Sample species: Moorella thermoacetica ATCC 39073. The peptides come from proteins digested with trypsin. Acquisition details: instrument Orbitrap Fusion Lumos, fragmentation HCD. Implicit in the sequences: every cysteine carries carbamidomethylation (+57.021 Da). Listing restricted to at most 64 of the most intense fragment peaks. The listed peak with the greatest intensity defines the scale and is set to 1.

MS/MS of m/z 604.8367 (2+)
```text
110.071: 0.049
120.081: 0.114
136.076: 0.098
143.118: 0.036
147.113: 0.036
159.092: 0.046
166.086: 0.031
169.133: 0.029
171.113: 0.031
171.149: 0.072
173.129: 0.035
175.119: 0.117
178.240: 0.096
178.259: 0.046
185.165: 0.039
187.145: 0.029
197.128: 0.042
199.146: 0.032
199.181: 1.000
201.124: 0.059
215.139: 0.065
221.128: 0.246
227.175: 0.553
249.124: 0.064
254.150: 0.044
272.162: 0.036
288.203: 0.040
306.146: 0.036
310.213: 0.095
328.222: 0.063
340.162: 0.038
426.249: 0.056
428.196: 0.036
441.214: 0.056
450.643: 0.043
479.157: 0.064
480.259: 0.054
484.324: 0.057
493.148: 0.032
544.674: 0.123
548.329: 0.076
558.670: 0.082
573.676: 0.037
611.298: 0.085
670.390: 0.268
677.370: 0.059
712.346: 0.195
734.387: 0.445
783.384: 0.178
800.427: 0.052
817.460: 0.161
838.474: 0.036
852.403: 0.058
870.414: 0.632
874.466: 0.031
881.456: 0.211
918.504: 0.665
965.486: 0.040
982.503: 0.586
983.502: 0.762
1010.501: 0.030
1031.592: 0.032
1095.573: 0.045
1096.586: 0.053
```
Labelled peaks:
- immonium F, 120.081
- y1, 175.119
- a2, 199.181
- b2, 227.175
- y2, 288.203
- TFG internal, 306.146
- b3-H2O, 310.213
- b3, 328.222
- y4-CH4SO, 484.324
- y6-CH4SO, 670.390
- y5, 677.370
- y6, 734.387
- y7-CH4SO, 817.460
- y7, 881.456
- y8-CH4SO, 918.504
- y8, 982.503
- y9-CH4SO, 1031.592
Sequence: IITFGEIM[+15.9949]LR (very likely, 90%)
Elemental formula: C55H93N13O15S
Calculated monoisotopic mass: 1207.6635 Da
Explained intensity: 52%
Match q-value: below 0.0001
Measured neutral mass: 1207.659 Da
Order taken from the database: E6-M8
Looks chimeric with: LLISATMFTGR (2+, m/z 605.34): y4 480.259, y5 611.298, y6 712.346, y7 783.384, y8 870.414, y9 983.502, y10 1096.586